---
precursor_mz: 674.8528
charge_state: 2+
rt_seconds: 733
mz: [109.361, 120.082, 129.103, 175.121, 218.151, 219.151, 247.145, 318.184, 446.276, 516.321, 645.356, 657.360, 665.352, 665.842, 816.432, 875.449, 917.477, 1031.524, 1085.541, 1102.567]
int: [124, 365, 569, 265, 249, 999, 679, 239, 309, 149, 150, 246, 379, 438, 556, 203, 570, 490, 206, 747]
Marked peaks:
- 218.151: y2+
- 516.321: y5+
- 645.356: y6+
- 816.432: y8+
- 917.477: y9+
- 1031.524: y10+
- 1102.567: y11+
- 247.145: b2+
- 318.184: b3+
- 129.103: y1-H2O+
- 1085.541: y11-NH3+
- 219.151: a2+
- 665.842: precursor-H2O++
- 120.082: Imm-F
Top hit: VFANTGNEGQIAK
Match probability: 99%
Mods: none; Chemical formula: C58H93N17O20; Matched intensity: 81%; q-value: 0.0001; Precursor neutral mass: 1347.691 Da

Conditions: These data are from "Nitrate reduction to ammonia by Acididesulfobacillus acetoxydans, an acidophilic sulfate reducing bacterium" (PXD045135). Source species: Acididesulfobacillus acetoxydans. Sample details: strain: DSM 29876; material: cells; medium: anoxic basal medium with glycerol and yeast extract; time: mid-exponential phase; treatment: sulfate as electron acceptor (20 mM sulfate). The sample was digested using trypsin. Mass spectrometer: Orbitrap Exploris 480. Fragmentation method: HCD.